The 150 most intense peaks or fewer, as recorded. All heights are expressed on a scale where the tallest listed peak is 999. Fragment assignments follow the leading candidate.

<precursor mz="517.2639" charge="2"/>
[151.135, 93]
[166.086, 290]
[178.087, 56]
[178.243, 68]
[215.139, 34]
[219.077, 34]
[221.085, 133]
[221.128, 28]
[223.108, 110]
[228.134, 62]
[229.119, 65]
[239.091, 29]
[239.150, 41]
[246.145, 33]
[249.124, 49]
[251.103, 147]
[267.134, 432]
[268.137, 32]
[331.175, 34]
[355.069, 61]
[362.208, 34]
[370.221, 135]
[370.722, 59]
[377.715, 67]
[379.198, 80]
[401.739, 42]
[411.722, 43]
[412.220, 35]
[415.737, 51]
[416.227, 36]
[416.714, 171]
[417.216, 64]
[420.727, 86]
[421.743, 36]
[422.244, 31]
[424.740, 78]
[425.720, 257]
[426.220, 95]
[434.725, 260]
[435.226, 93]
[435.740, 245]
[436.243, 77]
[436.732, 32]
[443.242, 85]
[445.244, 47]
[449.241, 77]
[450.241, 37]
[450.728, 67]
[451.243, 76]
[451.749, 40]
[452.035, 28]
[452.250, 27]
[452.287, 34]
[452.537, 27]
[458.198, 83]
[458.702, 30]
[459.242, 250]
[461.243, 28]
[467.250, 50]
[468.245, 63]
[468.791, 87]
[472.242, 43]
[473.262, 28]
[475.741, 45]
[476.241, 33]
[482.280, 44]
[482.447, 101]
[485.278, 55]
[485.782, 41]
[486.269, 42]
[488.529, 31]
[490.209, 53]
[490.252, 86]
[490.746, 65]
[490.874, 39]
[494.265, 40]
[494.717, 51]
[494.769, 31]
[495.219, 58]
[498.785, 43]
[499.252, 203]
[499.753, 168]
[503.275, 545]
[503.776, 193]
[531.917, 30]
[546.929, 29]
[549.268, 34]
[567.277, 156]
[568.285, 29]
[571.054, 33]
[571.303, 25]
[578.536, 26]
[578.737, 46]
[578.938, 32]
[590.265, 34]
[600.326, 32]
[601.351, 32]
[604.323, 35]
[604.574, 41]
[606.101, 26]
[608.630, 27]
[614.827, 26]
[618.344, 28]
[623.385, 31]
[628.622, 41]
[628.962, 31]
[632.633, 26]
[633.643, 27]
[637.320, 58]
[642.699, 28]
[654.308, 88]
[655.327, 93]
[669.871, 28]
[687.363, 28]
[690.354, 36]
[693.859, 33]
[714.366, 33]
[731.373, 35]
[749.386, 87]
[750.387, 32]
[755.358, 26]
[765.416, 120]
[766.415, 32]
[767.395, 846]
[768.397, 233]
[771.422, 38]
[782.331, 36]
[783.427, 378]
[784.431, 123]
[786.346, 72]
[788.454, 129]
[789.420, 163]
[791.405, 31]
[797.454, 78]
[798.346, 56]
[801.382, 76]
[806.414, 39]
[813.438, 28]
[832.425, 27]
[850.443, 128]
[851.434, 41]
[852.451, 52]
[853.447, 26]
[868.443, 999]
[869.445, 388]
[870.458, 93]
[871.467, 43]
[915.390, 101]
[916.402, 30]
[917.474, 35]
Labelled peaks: {"166.09": "y1 +F", "267.13": "y2 +T", "467.25": "y4 +SL", "655.33": "y6 +ST", "783.43": "y7 +K", "251.10": "b2 +YS", "379.20": "b3 +K", "567.28": "b5 +ST", "654.31": "b6 +S", "767.40": "b7 +L", "868.44": "b8 +T", "434.73": "b8^2", "249.12": "y2-H2O", "362.21": "y3-H2O", "449.24": "y4-H2O", "637.32": "y6-H2O", "765.42": "y7-H2O", "852.45": "y8-H2O", "549.27": "b5-H2O", "749.39": "b7-H2O", "425.72": "b8-H2O^2", "223.11": "a2", "215.14": "internal LT", "268.14": "y2 13C", "426.22": "b8-H2O^2 13C", "435.23": "b8^2 13C", "450.24": "y4-H2O 13C", "568.29": "b5 13C", "750.39": "b7-H2O 13C", "766.42": "y7-H2O 13C", "768.40": "b7 13C", "784.43": "y7 13C", "853.45": "y8-H2O 13C", "869.45": "b8 13C"}
Possible peptides:
1. YSKSTSLTF | 0.99
Elemental formula: C47H72N10O16; Calculated monoisotopic mass: 1032.5128 Da; Error: +0.5 ppm; Explained intensity: 45%; Protein match: Sentrin-specific protease 3 (SENP3, Q9H4L4); Location: 138-146; Organism: Homo sapiens; Order taken from the database: Y1-S2, S4-T5

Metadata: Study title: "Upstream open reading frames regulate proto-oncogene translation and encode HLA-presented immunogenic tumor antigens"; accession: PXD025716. Sample source (organism): Homo sapiens. Sample details: material: CD34-enriched hematopoietic progenitor cells from mobilized blood; clinical group: benign (no hematological malignancy); extract: HLA class I peptides (W6/32 immunoaffinity); method: nano-LC-MS/MS, Orbitrap Fusion Lumos, CID, positive. Data were acquired on peptides that had not been treated with a protease. Precursor fragmentation: CID.